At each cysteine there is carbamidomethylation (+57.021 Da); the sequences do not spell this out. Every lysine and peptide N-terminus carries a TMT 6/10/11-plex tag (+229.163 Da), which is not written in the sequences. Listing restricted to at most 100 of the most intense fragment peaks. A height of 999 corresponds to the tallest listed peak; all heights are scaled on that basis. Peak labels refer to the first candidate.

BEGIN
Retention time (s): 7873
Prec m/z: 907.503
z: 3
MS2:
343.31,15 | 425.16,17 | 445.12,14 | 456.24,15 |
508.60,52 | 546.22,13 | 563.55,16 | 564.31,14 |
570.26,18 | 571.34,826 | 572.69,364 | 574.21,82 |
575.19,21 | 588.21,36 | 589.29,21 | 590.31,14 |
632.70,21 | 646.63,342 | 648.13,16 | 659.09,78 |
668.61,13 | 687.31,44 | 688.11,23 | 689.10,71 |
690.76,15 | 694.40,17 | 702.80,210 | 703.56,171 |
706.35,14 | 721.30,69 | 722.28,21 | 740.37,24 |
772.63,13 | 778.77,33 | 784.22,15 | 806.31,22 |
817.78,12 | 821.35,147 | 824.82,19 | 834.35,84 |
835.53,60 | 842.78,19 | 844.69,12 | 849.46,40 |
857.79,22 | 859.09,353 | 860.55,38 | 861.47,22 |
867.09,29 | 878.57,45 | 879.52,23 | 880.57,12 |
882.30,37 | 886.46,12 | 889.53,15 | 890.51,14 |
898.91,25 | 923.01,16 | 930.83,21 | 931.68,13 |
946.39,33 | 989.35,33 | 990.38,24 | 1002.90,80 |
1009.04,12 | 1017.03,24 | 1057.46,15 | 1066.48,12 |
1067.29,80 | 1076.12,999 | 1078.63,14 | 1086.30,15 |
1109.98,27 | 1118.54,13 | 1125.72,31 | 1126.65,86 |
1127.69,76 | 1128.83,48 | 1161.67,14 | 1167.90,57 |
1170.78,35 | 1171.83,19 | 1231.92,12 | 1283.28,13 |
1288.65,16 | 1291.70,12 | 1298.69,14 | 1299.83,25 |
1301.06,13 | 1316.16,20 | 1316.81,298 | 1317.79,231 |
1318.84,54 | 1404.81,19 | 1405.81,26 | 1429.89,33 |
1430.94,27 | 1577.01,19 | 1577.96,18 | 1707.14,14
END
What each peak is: 571.34 = b3+, 572.69 = b8++, 859.09 = b18+++, 646.63 = b9++, 1316.81 = y9+, 1317.79 = y9+ isotope, 702.80 = b10++, 821.35 = b17+++, 1126.65 = b8-H2O+, 659.09 = y9++, 1127.69 = b8-H2O+ isotope, 878.57 = b6+, 1429.89 = y10+, 1430.94 = y10+ isotope, 1109.98 = b15++, 879.52 = b6+ isotope
Proposed peptide: LLDPPLHEFLPTEEKDQIQ
Certainty: 0.99
Explained intensity: 49%; Bonds covered: 8 of 18; Protein match: Pyruvate, phosphate dikinase (PPDK, A0SNX6); Position in protein: 613-631; Protein's organism: Paratrimastix pyriformis; Precursor neutral mass: 2719.487 Da

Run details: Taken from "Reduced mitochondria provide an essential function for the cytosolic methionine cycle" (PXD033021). The origin of the sample is Paratrimastix pyriformis. Sample details: material: cells; tmt channels: differential centrifugation subcellular fractions (LOPIT). The peptides come from proteins digested with trypsin. Acquisition details: instrument Orbitrap Fusion, fragmentation CID. Fragment tolerance: 0.5 m/z.